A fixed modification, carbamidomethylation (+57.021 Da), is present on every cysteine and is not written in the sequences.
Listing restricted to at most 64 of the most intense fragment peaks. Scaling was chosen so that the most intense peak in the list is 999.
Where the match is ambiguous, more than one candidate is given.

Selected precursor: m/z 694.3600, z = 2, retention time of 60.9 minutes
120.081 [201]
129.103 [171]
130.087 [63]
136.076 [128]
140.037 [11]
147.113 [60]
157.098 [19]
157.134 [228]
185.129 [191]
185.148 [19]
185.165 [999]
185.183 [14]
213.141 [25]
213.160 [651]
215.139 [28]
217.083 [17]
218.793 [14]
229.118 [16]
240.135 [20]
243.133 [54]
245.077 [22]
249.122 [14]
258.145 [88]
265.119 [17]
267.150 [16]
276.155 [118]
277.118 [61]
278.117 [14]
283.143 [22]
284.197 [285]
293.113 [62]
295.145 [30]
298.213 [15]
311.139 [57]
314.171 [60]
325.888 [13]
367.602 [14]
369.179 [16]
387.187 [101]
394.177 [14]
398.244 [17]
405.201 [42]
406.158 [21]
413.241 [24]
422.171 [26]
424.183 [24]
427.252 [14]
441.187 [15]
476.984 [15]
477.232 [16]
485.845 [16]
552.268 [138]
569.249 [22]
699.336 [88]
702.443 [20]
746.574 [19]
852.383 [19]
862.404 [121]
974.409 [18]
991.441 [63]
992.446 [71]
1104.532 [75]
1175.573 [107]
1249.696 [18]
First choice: VLALEYFFEEK, probability 0.50; or VLAIEYFFEEK, probability 0.50
Measured neutral mass: 1386.705 Da
Fragment assignments for the leading candidate:
m/z 185.165: a2
m/z 213.160: b2
m/z 284.197: b3
m/z 157.134: int. LA-CO
m/z 120.081: F immonium
m/z 185.129: int. LA
m/z 129.103: y1-H2O
m/z 552.268: y4
m/z 136.076: Y immonium
m/z 862.404: y6
m/z 276.155: y2
m/z 1175.573: y9
m/z 387.187: y3-H2O
m/z 699.336: y5
m/z 258.145: y2-H2O
m/z 1104.532: y8
m/z 992.446: y7 isotope
m/z 130.087: y1-NH3
m/z 991.441: y7
m/z 293.113: int. EY
m/z 277.118: int. FE
m/z 147.113: y1
m/z 314.171: int. ALE
m/z 311.139: int. YF
m/z 243.133: int. LE
m/z 405.201: y3
m/z 295.145: int. FF
m/z 215.139: int. LE-CO
m/z 283.143: int. YF-CO
m/z 974.409: y7-NH3
m/z 265.119: int. EY-CO
m/z 267.150: int. FF-CO
m/z 477.232: int. ALEY
m/z 298.213: int. LAL
m/z 249.122: int. FE-CO

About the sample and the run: Species in the dataset: Homo sapiens and Mus musculus. The study develops and quality-controls protocols for separating extracellular vesicles from human and mouse brain tissue and from human cerebrospinal fluid, characterising them biophysically and by proteomics. This deposited run covers the proteome of extracellular vesicles isolated from human cerebrospinal fluid. CSF EVs isolated with MagCapture Exosome Isolation Kit PS; short SDS-PAGE run, in-gel trypsin digestion; NanoAcquity nanoLC on Magic C18AQ, 60 min gradient; Q Exactive positive ESI, top-10 DDA HCD. The sample: material: cerebrospinal fluid extracellular vesicles; extract: phosphatidylserine affinity capture (MagCapture), in-gel digestion. The proteins were cleaved with trypsin. The instrument was Q Exactive HF, and the fragmentation method was HCD.